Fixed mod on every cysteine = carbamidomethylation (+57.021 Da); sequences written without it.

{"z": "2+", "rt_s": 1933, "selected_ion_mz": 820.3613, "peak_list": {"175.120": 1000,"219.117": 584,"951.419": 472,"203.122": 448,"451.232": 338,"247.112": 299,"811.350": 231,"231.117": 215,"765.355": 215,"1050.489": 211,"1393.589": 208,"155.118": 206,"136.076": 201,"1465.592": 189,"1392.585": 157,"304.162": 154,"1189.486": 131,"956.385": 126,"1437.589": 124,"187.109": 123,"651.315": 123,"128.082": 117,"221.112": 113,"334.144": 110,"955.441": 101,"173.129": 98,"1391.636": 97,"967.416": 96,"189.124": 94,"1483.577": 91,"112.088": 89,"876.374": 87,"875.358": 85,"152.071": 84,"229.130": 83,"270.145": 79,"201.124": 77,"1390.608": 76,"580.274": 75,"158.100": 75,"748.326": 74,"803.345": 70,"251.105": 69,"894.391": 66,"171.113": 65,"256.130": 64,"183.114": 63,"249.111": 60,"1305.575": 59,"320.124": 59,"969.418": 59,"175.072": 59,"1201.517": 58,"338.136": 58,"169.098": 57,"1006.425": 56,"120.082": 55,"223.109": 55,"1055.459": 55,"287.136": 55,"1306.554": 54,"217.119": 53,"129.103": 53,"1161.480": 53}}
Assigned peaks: -
Sequence: unassigned
Precursor neutral mass: 1638.708 Da

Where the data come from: Species of origin: Homo sapiens. The study asks how the ketone body enzyme OXCT1, which enters the nucleus after glucose deprivation, acts in liver cancer cells and affects immunotherapy response. Flag-tagged OXCT1 or empty vector was expressed in Huh7 cells with or without glucose deprivation, and interacting proteins were identified by Flag immunoprecipitation and mass spectrometry. Experimental condition: strain: Huh7; material: cells; extract: Flag immunoprecipitate, in-gel trypsin digest. Proteins were digested with trypsin. Data were collected with HCD fragmentation on Q Exactive HF-X.